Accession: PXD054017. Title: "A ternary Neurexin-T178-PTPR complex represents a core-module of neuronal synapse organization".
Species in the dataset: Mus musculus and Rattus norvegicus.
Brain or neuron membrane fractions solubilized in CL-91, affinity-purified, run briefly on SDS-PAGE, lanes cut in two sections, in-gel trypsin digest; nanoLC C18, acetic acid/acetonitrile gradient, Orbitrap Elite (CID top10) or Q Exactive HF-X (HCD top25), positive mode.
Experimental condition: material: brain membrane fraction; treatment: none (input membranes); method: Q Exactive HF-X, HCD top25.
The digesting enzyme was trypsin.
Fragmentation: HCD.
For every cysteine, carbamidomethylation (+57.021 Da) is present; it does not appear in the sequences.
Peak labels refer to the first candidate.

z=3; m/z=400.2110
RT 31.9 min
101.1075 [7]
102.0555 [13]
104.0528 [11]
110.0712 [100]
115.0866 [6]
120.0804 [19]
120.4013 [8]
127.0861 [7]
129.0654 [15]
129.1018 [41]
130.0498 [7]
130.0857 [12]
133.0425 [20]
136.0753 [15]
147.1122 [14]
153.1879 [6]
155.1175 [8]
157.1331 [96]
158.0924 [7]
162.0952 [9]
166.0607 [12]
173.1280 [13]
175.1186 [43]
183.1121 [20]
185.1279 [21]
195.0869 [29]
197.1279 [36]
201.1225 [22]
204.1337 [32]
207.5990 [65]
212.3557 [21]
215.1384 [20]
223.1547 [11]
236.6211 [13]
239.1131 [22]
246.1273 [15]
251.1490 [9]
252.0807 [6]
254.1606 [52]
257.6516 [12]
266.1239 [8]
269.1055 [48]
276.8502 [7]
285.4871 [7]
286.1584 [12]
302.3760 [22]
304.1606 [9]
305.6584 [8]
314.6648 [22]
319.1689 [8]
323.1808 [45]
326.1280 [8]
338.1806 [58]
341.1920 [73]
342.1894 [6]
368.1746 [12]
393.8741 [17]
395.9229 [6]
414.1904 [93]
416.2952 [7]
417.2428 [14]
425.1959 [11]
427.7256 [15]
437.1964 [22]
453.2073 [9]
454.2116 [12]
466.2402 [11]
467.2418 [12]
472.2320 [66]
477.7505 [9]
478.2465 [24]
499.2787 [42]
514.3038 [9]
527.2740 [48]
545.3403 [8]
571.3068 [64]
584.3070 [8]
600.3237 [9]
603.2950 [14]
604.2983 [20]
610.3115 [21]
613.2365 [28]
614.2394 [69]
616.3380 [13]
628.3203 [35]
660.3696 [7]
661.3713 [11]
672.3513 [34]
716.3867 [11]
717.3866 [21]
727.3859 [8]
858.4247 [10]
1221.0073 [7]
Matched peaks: 147.1122 (y1) | 204.1337 (y2) | 341.1920 (y3) | 472.2320 (y4) | 236.6211 (y4++) | 672.3513 (y6) | 254.1606 (b2) | 414.1904 (b3) | 207.5990 (b3++) | 527.2740 (b4) | 628.3203 (b5) | 314.6648 (b5++) | 727.3859 (b6) | 858.4247 (b7) | 129.1018 (y1-H2O) | 130.0857 (y1-NH3) | 323.1808 (y3-H2O) | 610.3115 (b5-H2O) | 305.6584 (b5-H2O++) | 499.2787 (a4) | 600.3237 (a5) | 326.1280 (int. MHG) | 368.1746 (int. VMH) | 425.1959 (int. VMHG) | 101.1075 (imm. K) | 104.0528 (imm. M) | 110.0712 (imm. H) | 133.0425 (imm. C(cam)) | 342.1894 (y3 iso1)
ID: RPCLTVMHGK (0.99)
Molecular formula: C50H87N17O13S2 | Error: +0.1 ppm | Matched intensity: 44% | Bonds covered: 8 of 9 | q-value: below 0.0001 | Neutral mass: 1197.611 Da | Residues the ladder does not order: R1-P2